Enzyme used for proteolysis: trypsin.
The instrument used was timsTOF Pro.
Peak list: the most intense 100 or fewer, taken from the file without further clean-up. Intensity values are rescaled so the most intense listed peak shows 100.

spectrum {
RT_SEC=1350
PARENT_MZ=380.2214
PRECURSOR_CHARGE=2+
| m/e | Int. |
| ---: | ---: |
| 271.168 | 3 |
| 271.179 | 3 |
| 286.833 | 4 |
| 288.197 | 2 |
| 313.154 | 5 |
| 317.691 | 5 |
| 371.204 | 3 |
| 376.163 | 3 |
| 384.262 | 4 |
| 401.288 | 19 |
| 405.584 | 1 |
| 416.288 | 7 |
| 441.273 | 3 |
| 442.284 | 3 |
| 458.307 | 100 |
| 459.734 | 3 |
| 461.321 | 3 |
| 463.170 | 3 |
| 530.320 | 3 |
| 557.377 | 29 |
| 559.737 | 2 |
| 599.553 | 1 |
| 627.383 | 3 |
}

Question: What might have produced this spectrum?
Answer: DSVGLIR
Estimated confidence: 99%

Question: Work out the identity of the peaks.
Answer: 401.288 -> y3, 458.307 -> y4, 557.377 -> y5, 271.179 -> y2-NH3, 384.262 -> y3-NH3, 627.383 -> y6-NH3

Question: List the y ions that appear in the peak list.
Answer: y3, y4 and y5.

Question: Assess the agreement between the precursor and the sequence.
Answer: From the calculated m/z, 380.2216, an error of -0.5 ppm follows.